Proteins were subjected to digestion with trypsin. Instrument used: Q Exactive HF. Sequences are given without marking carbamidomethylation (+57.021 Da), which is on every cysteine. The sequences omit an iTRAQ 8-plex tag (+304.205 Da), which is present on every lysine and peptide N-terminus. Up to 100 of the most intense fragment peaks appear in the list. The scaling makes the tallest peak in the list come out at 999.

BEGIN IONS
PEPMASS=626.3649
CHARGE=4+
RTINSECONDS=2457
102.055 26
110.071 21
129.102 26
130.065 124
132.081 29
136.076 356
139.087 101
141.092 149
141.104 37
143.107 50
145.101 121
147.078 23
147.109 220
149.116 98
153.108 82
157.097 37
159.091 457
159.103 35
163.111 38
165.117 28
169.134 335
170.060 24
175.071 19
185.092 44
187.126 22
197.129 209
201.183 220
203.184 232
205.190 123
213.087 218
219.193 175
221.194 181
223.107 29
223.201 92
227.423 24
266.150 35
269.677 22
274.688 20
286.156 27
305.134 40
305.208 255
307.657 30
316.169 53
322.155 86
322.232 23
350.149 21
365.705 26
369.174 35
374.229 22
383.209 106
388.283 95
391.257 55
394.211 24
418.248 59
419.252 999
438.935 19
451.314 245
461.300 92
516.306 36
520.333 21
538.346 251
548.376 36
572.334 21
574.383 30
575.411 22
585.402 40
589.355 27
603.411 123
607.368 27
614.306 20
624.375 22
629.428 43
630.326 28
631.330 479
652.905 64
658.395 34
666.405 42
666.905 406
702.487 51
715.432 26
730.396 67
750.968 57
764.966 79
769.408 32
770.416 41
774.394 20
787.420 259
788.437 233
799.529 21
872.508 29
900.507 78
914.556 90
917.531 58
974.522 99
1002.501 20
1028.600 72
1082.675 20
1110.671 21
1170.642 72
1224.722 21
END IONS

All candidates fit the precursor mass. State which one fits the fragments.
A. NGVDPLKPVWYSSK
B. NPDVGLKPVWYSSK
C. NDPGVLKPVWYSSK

It is B, NPDVGLKPVWYSSK.

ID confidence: firm
Labelled peaks:
  451.314 y(1) +K
  538.346 y(2) +S
  269.677 y(2)^2
  788.437 y(4) +YS
  974.522 y(5) +W
  1170.642 y(7) +PV
  419.252 b(1) +N
  516.306 b(2) +P
  631.330 b(3) +D
  730.396 b(4) +V
  787.420 b(5) +G
  900.507 b(6) +L
  666.905 b(7)^2 +K
  715.432 b(8)^2 +P
  764.966 b(9)^2 +V
  520.333 y(2)-H2O
  607.368 y(3)-H2O
  770.416 y(4)-H2O
  614.306 b(3)-NH3
  769.408 b(5)-H2O
  658.395 b(7)-NH3^2
  391.257 a(1)
  872.508 a(6)
  129.102 int(VG-CO)
  157.097 int(VG)
  169.134 int(PV-CO)
  175.071 int(SS)
  185.092 int(PD-CO)
  197.129 int(PV)
  213.087 int(PD)
  322.155 int(WY-CO)
  350.149 int(WY)
  369.174 int(PDVG)
  603.411 int(GLK)
  629.428 int(KPV)
  914.556 int(PDVGLK)
  136.076 imm(Y)
  159.091 imm(W)
  305.208 whole tag